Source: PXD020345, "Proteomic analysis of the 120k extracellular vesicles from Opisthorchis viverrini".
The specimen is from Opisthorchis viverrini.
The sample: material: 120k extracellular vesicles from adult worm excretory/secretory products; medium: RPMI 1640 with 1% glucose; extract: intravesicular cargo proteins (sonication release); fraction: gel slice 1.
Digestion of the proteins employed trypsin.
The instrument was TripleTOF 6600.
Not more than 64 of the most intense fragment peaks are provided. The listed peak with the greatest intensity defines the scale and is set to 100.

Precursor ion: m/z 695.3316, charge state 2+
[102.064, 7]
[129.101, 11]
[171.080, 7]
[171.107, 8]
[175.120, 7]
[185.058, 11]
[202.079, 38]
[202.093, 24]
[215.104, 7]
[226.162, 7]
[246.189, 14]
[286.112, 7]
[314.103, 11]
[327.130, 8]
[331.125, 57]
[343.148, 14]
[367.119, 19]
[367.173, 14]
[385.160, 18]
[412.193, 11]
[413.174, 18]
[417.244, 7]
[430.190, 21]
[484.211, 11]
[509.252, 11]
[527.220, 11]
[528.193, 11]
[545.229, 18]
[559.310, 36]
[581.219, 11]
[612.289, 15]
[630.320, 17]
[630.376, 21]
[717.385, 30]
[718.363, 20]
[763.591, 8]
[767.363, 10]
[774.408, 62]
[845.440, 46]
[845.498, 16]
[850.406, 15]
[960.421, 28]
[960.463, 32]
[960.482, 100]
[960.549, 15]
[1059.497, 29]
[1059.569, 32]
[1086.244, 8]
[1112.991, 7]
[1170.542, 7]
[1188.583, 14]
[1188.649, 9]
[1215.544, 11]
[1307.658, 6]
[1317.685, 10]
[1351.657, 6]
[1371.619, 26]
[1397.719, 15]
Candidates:
1. SNEVDAGSAGEVVR (confidence 99%)
Modifications: none; Molecular formula: C55H92N18O24; Calculated mass: 1388.6532 Da; Precursor mass error: -3.3 ppm; Explained intensity: 54%; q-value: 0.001; Order not fixed by the main ion series: S1-N2, G10-V13
Fragment assignments:
* 175.120 = y1
* 185.058 = b2-NH3
* 202.079 = b2
* 215.104 = int VD
* 314.103 = b3-NH3
* 331.125 = b3
* 412.193 = b4-H2O
* 413.174 = b4-NH3
* 430.190 = b4
* 527.220 = b5-H2O
* 528.193 = b5-NH3
* 545.229 = b5
* 559.310 = y5
* 630.376 = y6
* 717.385 = y7
* 774.408 = y8
* 845.440 = y9
* 960.482 = y10
* 1059.569 = y11
* 1170.542 = y12-H2O
* 1188.583 = y12
* 1215.544 = b13